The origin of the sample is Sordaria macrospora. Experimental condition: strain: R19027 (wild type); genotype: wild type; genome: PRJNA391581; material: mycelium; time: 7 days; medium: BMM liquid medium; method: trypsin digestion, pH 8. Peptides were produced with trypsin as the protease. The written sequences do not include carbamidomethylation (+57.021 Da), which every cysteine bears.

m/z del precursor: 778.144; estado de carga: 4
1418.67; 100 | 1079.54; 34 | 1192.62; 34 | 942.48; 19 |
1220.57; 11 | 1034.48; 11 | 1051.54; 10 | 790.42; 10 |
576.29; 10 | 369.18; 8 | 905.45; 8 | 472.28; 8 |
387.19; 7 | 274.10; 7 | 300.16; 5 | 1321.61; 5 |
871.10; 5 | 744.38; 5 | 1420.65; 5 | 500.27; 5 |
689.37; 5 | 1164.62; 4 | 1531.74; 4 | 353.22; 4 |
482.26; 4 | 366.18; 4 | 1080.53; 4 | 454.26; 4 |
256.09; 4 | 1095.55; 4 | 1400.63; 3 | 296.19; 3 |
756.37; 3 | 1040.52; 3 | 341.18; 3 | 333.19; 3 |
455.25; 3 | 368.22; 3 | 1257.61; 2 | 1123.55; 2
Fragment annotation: y3 +ASR 333.19; y5 +GW 576.29; y6 +L 689.37; y7 +T 790.42; y8 +D 905.45; y9 +E 1034.48; y10 +W 1220.57; y11 +T 1321.61; y12 +P 1418.67; y13 +L 1531.74; b3 +LGE 300.16; b4 +S 387.19; b5 +L 500.27; b4-H2O 369.18; b5-H2O 482.26; a5 472.28; internal-GES-H2O 256.09; internal-GES 274.10; internal-PPGN 366.18
Peptide call: LGESLPPGNPHGVSVHLPTWEDTLGWASR
Probability: 90%
Calculated mass: 3108.5417 Da | Cleavages seen: 13 of 28 | Species: Sordaria macrospora | Order not shown by the fragments: L1-E3, P6-H16, G25-W26, A27-R29